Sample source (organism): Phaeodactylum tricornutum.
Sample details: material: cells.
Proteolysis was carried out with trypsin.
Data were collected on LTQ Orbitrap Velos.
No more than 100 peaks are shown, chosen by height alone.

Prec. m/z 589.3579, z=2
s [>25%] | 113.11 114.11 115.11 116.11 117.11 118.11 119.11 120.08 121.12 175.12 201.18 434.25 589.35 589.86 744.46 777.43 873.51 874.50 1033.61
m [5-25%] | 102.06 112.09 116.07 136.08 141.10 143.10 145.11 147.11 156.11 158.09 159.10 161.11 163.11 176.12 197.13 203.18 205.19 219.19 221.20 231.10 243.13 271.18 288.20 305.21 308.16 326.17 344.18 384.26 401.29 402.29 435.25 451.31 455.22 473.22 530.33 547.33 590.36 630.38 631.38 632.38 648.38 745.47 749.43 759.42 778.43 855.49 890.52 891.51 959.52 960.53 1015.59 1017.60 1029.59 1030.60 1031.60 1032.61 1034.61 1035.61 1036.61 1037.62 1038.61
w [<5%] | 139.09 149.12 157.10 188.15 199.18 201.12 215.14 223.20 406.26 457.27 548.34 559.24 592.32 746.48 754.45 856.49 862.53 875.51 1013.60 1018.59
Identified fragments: 175.12 [y1+ +R] | 288.20 [y2+ +L] | 401.29 [y3+ +L] | 530.33 [y4+ +E] | 631.38 [y5+ +T] | 744.46 [y6+ +L] | 434.25 [b1+ +[iTRAQ8plex]-E] | 547.33 [b2+ +L] | 648.38 [b3+ +T] | 777.43 [b4+ +E] | 890.52 [b5+ +L] | 158.09 [y1-NH3+] | 271.18 [y2-NH3+] | 384.26 [y3-NH3+] | 630.38 [b3-H2O+] | 759.42 [b4-H2O+] | 406.26 [a1+] | 749.43 [a4+] | 589.35 [precursor++] | 326.17 [int(LTE-H2O)] | 344.18 [int(LTE)] | 102.06 [immonium E] | 112.09 [immonium R-NH3] | 305.21 [cleaved tag] | 113.11 [reporter] | 114.11 [reporter] | 115.11 [reporter] | 116.11 [reporter] | 117.11 [reporter] | 118.11 [reporter] | 119.11 [reporter] | 121.12 [reporter] | 176.12 [y1+ iso1] | 402.29 [y3+ iso1] | 435.25 [b1+ iso1] | 548.34 [b2+ iso1] | 589.86 [precursor++ iso1] | 590.36 [precursor++ iso2] | 632.38 [y5+ iso1] | 745.47 [y6+ iso1] | 778.43 [b4+ iso1] | 891.51 [b5+ iso1]
Putative peptide: [iTRAQ8plex]-ELTELLR [near certain, 99%]
Modified residues: an iTRAQ 8-plex tag on the N-terminus
Formula: C45[13C]7H92N13[15N]O16
Monoisotopic mass: 1176.7021 Da
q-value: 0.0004
Protein match: Myosin D (C6JVY6)
Position in protein: 979-985
Taxon: Phaeodactylum tricornutum
Measured neutral mass: 1176.701 Da
Order taken from the database: none